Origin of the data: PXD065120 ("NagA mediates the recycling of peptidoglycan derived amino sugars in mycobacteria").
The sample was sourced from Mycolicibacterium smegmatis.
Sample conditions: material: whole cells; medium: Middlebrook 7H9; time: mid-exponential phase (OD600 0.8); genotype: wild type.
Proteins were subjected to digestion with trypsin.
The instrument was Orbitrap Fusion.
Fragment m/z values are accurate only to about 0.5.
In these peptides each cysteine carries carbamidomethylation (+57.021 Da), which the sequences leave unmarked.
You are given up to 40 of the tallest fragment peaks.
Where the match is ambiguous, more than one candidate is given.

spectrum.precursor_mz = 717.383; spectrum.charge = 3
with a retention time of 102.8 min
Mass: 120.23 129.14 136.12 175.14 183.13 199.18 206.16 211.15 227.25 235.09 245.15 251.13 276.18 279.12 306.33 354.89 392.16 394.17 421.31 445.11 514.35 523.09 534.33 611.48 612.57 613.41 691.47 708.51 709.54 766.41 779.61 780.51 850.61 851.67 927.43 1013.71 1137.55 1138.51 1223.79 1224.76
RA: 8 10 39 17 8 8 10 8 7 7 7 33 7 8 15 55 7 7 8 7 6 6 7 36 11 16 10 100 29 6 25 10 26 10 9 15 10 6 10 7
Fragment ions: {"175.14": "y1", "514.35": "y4", "611.48": "y5", "306.33": "y5++", "708.51": "y6", "354.89": "y6++", "779.61": "y7", "850.61": "y8", "1013.71": "y9", "1223.79": "y11", "279.12": "b2", "394.17": "b3", "523.09": "b4", "927.43": "b7", "1137.55": "b9", "691.47": "y6-NH3", "251.13": "a2", "120.23": "imm(F)", "136.12": "imm(Y)", "709.54": "y6 isotope", "780.51": "y7 isotope", "851.67": "y8 isotope", "1138.51": "b9 isotope", "1224.76": "y11 isotope"}
Match: MFDEFKEPLYAAPPLLLR
How sure: 99%
Other candidates: nothing close
Mods: none | Molecular formula: C103H156N22O26S | Cleavages seen: 11 of 17 | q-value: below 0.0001 | Organism: Mycolicibacterium smegmatis | Neutral mass: 2149.127 Da | Residues the ladder does not order: M1-F2, F5-E7, P8-L9